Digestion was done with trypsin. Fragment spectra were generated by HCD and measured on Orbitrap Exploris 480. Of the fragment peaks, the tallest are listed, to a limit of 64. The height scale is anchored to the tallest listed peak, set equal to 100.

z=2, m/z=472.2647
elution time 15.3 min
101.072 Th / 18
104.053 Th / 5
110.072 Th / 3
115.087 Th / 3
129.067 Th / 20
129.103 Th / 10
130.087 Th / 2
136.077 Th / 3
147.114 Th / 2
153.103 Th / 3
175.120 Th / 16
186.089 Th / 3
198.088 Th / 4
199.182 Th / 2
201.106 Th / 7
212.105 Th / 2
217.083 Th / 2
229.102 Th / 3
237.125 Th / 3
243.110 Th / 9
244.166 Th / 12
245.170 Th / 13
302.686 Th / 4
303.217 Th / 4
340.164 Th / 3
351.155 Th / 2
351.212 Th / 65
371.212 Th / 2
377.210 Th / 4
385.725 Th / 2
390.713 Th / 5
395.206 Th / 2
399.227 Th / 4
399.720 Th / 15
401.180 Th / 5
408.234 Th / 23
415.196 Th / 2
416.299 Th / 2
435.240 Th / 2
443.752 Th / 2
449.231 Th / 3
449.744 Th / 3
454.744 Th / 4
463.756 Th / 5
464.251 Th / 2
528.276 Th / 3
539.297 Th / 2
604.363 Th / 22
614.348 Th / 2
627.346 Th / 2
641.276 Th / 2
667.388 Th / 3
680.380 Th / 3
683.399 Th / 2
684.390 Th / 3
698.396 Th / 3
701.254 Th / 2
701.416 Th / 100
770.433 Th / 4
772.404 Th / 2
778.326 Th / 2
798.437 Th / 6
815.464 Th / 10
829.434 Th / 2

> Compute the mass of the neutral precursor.
The neutral mass is 942.515 Da, from (m/z − 1.00728) × 2.

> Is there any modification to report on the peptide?
No, none.

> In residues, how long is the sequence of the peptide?
9 residues long.

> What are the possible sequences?
- GANPMGIKR - near certain, 99%

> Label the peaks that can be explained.
175.120: y1; 303.217: y2; 416.299: y3; 604.363: y5; 302.686: y5^2; 701.416: y6; 351.212: y6^2; 815.464: y7; 408.234: y7^2; 443.752: y8^2; 129.067: b2; 243.110: b3; 340.164: b4; 684.390: y6-17; 798.437: y7-17; 399.720: y7-17^2; 435.240: y8-17^2; 101.072: a2; 186.089: int. AN; 201.106: int. PM-28; 212.105: int. NP; 229.102: int. PM; 104.053: Imm-M